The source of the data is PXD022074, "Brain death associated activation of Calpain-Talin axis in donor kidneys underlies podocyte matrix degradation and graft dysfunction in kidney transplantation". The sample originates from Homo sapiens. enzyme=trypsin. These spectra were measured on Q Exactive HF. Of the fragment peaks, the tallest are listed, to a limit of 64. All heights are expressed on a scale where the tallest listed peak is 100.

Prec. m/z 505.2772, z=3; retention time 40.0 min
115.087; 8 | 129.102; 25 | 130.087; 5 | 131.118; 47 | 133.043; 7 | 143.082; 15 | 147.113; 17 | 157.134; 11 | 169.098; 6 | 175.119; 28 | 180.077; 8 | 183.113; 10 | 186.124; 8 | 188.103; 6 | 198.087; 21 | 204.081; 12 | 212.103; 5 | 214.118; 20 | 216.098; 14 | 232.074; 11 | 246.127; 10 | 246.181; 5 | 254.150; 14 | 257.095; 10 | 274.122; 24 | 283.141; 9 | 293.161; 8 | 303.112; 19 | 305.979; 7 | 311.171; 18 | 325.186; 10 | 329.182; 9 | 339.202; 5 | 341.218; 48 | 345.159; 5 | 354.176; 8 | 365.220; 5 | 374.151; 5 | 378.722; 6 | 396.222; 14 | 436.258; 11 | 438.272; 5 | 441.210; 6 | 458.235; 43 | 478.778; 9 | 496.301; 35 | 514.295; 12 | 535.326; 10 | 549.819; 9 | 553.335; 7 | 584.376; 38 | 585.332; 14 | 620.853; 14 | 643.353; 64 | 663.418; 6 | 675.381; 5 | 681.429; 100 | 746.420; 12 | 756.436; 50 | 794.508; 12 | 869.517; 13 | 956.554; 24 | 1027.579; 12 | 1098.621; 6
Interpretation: LC(cam)AAAASILGKPADR
Reliability: firm, 99%
PTMs: carbamidomethylation on C2
Monoisotopic mass: 1512.8082 Da
Matched intensity: 38%
Precursor neutral mass: 1512.810 Da
Order taken from the database: L1-C2, G10-K11, P12-D14
Marked peaks: 133.04 = imm C(cam) | 175.12 = y_1 | 214.12 = int(AAA) | 246.13 = a_2 | 274.12 = b_2 | 303.11 = int(C(cam)AA) | 345.16 = b_3 | 374.15 = int(C(cam)AAA) | 378.72 = y_7++ | 441.21 = y_4-NH3 | 458.24 = y_4 | 478.78 = y_9++ | 514.30 = y_10++ | 549.82 = y_11++ | 585.33 = y_12++ | 620.85 = y_13++ | 643.35 = y_6 | 756.44 = y_7 | 869.52 = y_8 | 956.55 = y_9 | 1027.58 = y_10 | 1098.62 = y_11
Probably co-isolated: QSLPPGLAVK (2+), giving 147.11 = y_1 | 216.10 = b_2 | 246.18 = y_2 | 329.18 = b_3 | 584.38 = y_6 | 681.43 = y_7 | 794.51 = y_8